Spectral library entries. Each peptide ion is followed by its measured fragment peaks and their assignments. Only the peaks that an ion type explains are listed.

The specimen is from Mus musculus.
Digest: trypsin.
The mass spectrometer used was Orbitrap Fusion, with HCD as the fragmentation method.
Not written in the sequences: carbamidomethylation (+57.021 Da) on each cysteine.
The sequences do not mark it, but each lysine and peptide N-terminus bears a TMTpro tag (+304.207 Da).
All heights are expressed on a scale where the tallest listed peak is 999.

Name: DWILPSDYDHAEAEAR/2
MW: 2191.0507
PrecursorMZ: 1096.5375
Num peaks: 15
175.12 120 y1
246.16 217 y2
305.22 192 tag ion
420.24 875 b1
446.24 157 y4
578.33 176 a2
606.32 539 b2
691.41 165 a3
719.41 411 b3
783.38 999 y7
832.49 431 b4
1061.47 323 y9
1343.57 189 y12-NH3
1360.58 491 y12
1361.58 529 y12 M+1
Certainty: secure

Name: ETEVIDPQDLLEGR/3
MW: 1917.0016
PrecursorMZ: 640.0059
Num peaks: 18
101.07 132 Q immonium
102.06 101 E immonium
175.12 303 y1
232.14 212 y2
305.22 249 tag ion
341.15 118 int(DPQ)
434.26 186 b1
464.25 303 y8^2
474.27 150 y4
587.35 252 y5
646.34 108 b3-H2O
664.35 825 b3
702.38 391 y6
763.42 478 b4
830.44 178 y7
927.49 999 y8
991.53 199 b6
1042.52 152 y9
Certainty: secure

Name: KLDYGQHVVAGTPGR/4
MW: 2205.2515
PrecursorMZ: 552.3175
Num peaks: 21
101.07 50 Q immonium
110.07 999 H immonium
136.08 80 Y immonium
158.09 88 y1-NH3
175.12 194 y1
209.14 74 int(HV-CO)
232.14 205 y2
237.13 62 int(HV)
305.21 62 tag ion
312.17 307 y3-NH3
329.19 120 y3
369.26 56 b1^2
483.32 466 b3^2
484.28 92 b7^3
484.62 161 b7^3 M+1
487.26 160 y5
558.30 485 y6
564.85 78 b4^2
593.36 295 b5^2
756.44 313 y8
893.49 90 y9
Certainty: probable